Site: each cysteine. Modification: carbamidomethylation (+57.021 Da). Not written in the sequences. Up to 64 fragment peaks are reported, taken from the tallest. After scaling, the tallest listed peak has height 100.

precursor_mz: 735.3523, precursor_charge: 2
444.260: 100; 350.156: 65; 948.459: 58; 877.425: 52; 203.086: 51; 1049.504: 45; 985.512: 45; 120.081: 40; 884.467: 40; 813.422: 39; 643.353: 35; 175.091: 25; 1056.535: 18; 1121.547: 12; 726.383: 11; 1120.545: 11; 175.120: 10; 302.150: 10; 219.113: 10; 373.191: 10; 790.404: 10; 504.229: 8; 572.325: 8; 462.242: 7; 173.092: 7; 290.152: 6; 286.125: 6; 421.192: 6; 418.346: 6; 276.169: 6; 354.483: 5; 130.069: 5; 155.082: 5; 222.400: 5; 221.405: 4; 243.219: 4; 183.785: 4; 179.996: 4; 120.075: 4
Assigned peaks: 444.260 y4+; 350.156 b3+; 948.459 y9+; 877.425 y8+; 203.086 b2+; 1049.504 y10+; 985.512 y10-CH4SO+; 120.081 imm. F; 884.467 y9-CH4SO+; 813.422 y8-CH4SO+; 643.353 y6+; 175.091 a2+; 1121.547 y11+ isotope; 1120.545 y11+; 175.120 y1+; 219.113 internal AF; 790.404 y7+; 504.229 b5-H2O+; 572.325 y5+; 173.092 internal AT; 290.152 internal AFA; 421.192 b4+; 276.169 y2+; 155.082 internal AT-H2O
Sequence: MAFATASM[+15.9949]AQPATR
Probability correct: 99%
Mods: oxidation on M8
Chemical formula: C61H100N18O20S2
Error: +6.6 ppm
Cleavages seen: 11 of 13
Organism: Homo sapiens
Measured neutral mass: 1468.690 Da

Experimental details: This one is from Homo sapiens. Fragment ions were generated by HCD.